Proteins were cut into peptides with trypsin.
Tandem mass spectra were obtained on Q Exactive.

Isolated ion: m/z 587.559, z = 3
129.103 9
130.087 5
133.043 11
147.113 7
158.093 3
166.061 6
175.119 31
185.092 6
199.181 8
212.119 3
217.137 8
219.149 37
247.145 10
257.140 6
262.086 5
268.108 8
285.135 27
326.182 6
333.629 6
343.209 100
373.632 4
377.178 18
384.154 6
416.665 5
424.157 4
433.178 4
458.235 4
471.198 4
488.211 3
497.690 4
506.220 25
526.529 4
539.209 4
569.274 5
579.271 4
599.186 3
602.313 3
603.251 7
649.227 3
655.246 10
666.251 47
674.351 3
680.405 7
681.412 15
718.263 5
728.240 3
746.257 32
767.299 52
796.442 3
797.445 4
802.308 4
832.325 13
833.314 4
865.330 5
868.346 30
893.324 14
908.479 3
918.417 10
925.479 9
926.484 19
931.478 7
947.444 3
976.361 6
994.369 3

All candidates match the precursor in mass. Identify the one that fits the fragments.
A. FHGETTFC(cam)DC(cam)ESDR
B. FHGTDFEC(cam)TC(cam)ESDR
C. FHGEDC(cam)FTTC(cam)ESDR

C, namely FHGEDC(cam)FTTC(cam)ESDR.

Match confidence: 99%
Fragment assignments:
ion	m/z
imm. C(cam)	133.043
y1-NH3	158.093
y1	175.119
a2	257.140
TC(cam) internal	262.086
b2	285.135
y5++	333.629
b6++	373.632
y3	377.178
y6++	384.154
b4	471.198
y4-H2O	488.211
b8++	497.690
y4	506.220
b9-H2O++	539.209
y5-NH3	649.227
y5	666.251
a6	718.263
b6-H2O	728.240
b6	746.257
y6	767.299
a7	865.330
y7	868.346
b7	893.324
b8-H2O	976.361
b8	994.369